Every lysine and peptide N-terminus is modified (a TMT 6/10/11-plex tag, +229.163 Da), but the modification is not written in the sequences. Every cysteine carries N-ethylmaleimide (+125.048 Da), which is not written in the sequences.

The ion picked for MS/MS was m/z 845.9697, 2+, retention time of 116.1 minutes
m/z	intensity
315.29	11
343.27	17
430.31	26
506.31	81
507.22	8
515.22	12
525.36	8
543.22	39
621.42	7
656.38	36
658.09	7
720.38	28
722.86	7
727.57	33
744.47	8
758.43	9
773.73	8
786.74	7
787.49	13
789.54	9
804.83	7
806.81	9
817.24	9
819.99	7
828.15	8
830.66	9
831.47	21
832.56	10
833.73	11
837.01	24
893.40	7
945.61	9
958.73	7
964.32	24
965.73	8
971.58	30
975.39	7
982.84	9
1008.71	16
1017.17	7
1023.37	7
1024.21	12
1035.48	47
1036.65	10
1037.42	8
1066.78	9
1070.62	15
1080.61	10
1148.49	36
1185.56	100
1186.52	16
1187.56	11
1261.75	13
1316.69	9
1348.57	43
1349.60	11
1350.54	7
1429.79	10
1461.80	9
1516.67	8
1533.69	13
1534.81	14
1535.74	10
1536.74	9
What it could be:
* LSLLADEVDMLSR [0.99]
Mods: only the fixed ones
Theoretical neutral mass: 1689.9174 Da
Precursor error: +4.4 ppm
Share of listed intensity explained: 70%
Cleavages seen: 11 of 12
Source protein: Myotubularin-related protein 10 (Mtmr10, Q7TPM9)
Neutral mass: 1689.925 Da
Matched peaks: a1+ 315.29; b1+ 343.27; b2+ 430.31; y4+ 506.31; y4+ iso1 507.22; a3+ 515.22; b3-H2O+ 525.36; b3+ 543.22; y5+ 621.42; b4+ 656.38; y6+ 720.38; b5+ 727.57; y7-H2O+ 831.47; y7-H2O+ iso1 832.56; parent-H2O++ 837.01; y8+ 964.32; b7+ 971.58; y9+ 1035.48; y9+ iso1 1036.65; b8+ 1070.62; y10+ 1148.49; b9+ 1185.56; b9+ iso1 1186.52; y11+ 1261.75; b10+ 1316.69; y12+ 1348.57; y12+ iso1 1349.60; b11+ 1429.79; b12+ 1516.67

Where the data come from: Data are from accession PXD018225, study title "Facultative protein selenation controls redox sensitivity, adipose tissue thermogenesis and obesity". The sample analysed here came from Mus musculus. The sample was digested using trypsin. For these measurements the instrument was LTQ Orbitrap Velos and fragmentation was done by CID. Low-resolution MS/MS; allow 0.5 m/z on fragment masses.